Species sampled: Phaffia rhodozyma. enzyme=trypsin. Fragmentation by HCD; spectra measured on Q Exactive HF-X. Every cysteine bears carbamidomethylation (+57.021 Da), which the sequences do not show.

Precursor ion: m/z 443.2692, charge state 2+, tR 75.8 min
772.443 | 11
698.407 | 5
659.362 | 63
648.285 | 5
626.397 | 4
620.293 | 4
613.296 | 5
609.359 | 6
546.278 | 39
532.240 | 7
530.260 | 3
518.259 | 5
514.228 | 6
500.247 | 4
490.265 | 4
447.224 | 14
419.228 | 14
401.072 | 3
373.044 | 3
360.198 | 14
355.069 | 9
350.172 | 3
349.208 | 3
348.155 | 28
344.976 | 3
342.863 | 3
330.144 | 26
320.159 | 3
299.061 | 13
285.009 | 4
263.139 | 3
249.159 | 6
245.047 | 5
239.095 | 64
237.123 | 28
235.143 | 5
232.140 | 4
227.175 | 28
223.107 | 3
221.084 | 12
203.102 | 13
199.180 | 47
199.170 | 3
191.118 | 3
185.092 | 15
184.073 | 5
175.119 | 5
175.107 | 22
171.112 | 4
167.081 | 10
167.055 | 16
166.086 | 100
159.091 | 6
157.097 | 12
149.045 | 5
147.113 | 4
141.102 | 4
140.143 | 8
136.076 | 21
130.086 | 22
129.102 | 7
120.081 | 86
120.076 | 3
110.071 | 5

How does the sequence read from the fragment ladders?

The neutral mass of the precursor (m/z 443.2692, 2+) is 884.524 Da.

y ladder, starting at 19.018 for water plus a proton, read from the C-terminus:
y1 175.119: +156.101 = R
y2 232.140: +57.021 = G
y3 360.198: +128.058 = Q
y4 546.278: +186.080 = W
y5 659.362: +113.084 = L/I
y6 772.443: +113.081 = L/I
The last y ion falls 113.09 short of MH+, which corresponds to L/I

Matched peptide: LLLWQGR. Calculated mass: 884.523 Da. The steps do not tell L from I, so the letters chosen there are not shown by the ladders.

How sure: very high
Assigned peaks: y5 (659.36), a2 (199.18), y4 (546.28), b2 (227.18), y3 (360.20), y6 (772.44), W immonium (159.09), y1 (175.12), y2 (232.14)